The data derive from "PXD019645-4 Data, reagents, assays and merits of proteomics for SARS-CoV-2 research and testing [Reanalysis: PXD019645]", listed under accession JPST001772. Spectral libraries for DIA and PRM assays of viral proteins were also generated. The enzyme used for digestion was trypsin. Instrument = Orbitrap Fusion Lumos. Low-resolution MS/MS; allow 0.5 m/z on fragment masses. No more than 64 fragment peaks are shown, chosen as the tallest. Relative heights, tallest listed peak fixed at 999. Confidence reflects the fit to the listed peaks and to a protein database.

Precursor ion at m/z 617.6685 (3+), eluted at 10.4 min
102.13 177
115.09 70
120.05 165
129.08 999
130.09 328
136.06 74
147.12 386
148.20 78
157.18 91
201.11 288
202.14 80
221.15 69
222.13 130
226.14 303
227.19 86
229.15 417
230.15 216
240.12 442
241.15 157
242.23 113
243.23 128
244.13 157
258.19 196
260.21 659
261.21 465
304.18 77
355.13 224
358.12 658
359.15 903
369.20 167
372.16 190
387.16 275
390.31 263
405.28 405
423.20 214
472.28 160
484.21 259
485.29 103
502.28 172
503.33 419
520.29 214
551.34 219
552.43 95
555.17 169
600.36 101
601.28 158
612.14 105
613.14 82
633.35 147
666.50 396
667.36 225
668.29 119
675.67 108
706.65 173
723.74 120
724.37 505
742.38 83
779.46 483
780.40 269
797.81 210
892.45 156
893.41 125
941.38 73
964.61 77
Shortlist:
1. EKFPQEEAIIDKYIK: secure
Error: +0.6 ppm
Explained intensity: 48%
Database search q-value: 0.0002
Residues the ladder does not order: E1-K2, Q5-A8
Fragment ions: 102.13 -> a1 | 120.05 -> Imm-F | 129.08 -> y1-H2O | 136.06 -> Imm-Y | 147.12 -> y1 | 240.12 -> b2-H2O | 258.19 -> b2 | 260.21 -> y2 | 387.16 -> b3-H2O | 390.31 -> y6++ | 405.28 -> b3 or y3-H2O | 423.20 -> y3 | 484.21 -> b4-H2O | 502.28 -> b4 | 551.34 -> y4 | 552.43 -> y4 isotope | 666.50 -> y5 | 667.36 -> y5 isotope | 675.67 -> y11++ | 724.37 -> y12++ | 742.38 -> b6-NH3 | 779.46 -> y6 | 780.40 -> y6 isotope | 892.45 -> y7 | 941.38 -> b8-H2O